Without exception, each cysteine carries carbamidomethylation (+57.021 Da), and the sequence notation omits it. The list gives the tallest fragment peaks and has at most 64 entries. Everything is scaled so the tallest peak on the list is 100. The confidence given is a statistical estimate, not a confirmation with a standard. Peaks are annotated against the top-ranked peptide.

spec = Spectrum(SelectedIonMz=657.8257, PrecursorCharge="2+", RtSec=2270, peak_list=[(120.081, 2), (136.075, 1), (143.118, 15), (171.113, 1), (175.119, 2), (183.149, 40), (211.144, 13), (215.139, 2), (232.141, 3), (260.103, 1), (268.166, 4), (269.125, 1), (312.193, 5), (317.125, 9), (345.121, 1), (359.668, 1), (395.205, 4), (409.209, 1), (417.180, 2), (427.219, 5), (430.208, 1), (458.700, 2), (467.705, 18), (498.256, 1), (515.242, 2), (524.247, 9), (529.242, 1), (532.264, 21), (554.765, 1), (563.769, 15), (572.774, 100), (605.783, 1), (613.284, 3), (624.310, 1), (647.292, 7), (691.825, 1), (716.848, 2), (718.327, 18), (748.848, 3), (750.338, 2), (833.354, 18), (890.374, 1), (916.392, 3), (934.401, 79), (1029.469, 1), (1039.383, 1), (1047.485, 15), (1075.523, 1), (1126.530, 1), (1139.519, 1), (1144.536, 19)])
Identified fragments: 175.119 y1+, 232.141 y2+, 395.205 y3+, 532.264 y4+, 647.292 y5+, 718.327 y6+, 359.668 y6++, 833.354 y7+, 417.180 y7++, 934.401 y8+, 467.705 y8++, 1047.485 y9+, 524.247 y9++, 1144.536 y10+, 572.774 y10++, 171.113 b2+, 268.166 b3+, 916.392 y8-H2O+, 458.700 y8-H2O++, 1029.469 y9-H2O+, 1126.530 y10-H2O+, 563.769 y10-H2O++, 143.118 a2+, 183.149 int(IP-CO), 211.144 int(IP), 215.139 int(IT), 312.193 int(PIT), 427.219 int(PITD), 498.256 int(PITDA), 613.284 int(PITDAD), 136.075 imm. Y
Candidate peptides:
- GIPITDADHYGR (confidence 0.99)
Mods: none | Formula: C57H87N17O19 | Calculated mass: 1313.6364 Da | Error: +0.3 ppm | Bond coverage: 10 of 11 | Protein: NAD(P)H-quinone oxidoreductase subunit U, chloroplastic (KIW84_053025, A0A9D4WP75) | Taxon: Pisum sativum | Measured neutral mass: 1313.637 Da

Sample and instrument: The origin of the sample is Lathyrus oleraceus. Experimental condition: material: chloroplast membrane fraction; extract: sucrose gradient membrane fraction, in-gel tryptic digest. Cleaved with trypsin. Tandem mass spectra were obtained on Orbitrap Eclipse.